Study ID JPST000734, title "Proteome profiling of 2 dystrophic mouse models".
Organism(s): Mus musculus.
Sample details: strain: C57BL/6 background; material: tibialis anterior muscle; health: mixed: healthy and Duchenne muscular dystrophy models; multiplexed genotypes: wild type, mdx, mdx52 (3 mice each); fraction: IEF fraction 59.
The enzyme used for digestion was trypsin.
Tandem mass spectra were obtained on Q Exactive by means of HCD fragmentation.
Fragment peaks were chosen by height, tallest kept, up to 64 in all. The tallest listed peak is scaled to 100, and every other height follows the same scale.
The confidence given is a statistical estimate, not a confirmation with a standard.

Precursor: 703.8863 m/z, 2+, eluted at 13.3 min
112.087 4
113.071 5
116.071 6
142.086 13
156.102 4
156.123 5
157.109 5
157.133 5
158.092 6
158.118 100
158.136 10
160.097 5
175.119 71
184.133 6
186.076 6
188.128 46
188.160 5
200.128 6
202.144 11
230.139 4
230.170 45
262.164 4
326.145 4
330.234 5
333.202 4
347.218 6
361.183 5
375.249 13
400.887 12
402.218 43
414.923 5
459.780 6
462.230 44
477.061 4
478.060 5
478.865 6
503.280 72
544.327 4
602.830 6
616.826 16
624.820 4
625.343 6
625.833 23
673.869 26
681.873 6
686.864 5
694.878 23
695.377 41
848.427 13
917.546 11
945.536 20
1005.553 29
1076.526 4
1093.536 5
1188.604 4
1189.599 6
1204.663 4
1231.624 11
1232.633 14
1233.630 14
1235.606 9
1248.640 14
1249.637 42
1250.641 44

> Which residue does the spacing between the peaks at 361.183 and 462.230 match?
That is a gap of 101.047, so it matches threonine (T) (residue mass 101.048).

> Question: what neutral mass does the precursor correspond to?
By the relation M = (m/z − 1.00728) × 2, M is 1405.758 Da.

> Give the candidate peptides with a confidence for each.
[TMT6plex]-GDK[TMT6plex]GETGER (confidence 0.95)

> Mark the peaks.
{"112.087": "immonium R-NH3", "157.109": "y1-H2O", "158.092": "y1-NH3", "175.119": "y1", "230.170": "tag ion", "361.183": "y3", "402.218": "b2", "462.230": "y4", "503.280": "y7(2+)", "544.327": "internal-K[TMT6plex]GE", "616.826": "b8(2+)", "694.878": "p-H2O(2+)", "695.377": "p-NH3(2+)", "917.546": "a5", "945.536": "b5", "1005.553": "y7"}

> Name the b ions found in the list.
b2, b5 and b8.